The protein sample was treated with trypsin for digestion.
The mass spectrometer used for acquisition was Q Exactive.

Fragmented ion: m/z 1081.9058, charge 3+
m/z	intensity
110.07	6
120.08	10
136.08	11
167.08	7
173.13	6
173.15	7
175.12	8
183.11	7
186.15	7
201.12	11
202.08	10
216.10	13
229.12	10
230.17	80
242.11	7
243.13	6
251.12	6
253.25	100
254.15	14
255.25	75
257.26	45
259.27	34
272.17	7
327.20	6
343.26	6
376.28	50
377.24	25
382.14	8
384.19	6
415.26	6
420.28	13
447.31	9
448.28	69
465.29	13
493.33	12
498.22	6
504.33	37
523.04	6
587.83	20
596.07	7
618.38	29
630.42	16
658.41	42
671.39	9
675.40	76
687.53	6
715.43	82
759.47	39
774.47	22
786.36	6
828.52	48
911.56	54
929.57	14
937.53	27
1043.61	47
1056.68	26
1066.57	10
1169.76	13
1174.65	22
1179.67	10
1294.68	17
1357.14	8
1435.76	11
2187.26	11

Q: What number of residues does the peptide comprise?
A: Its length is 27 residues.

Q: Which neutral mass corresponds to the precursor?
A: In daltons, 3242.696, from (m/z − 1.00728) × 3.

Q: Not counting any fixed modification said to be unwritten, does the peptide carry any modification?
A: Yes, as follows: a TMT 6/10/11-plex tag on the N-terminus and a TMT 6/10/11-plex tag on K27.

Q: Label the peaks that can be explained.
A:
120.08 imm(F)
136.08 imm(Y)
173.13 int. TV-CO
183.11 int. TV-H2O
201.12 int. TV
202.08 int. NS
216.10 int. TN
229.12 int. ID
230.17 whole tag
243.13 int. LE
376.28 y1
377.24 b1
420.28 a2
447.31 y2
448.28 b2
504.33 y3
618.38 y4
630.42 a4
658.41 b4
675.40 y5
715.43 b5
774.47 y6
828.52 b6
911.56 b7-H2O
929.57 b7
937.53 y7
1043.61 b8
1066.57 y8
1174.65 b9
1294.68 y10
1435.76 b11

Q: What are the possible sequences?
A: (+229.16)-FAPIGLTNMFNSGGTVIDLEYVGNGAK(+229.16)
Estimated confidence: 99%

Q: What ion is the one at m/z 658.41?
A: m/z: 658.41 | Ion: b4 | Description: the first 4 residues (FAPI), charge 1+

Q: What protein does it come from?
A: Stachyose synthase (STS1, Q93XK2, Pisum sativum), residues 770 to 796; number of other genes with the same peptide: 1.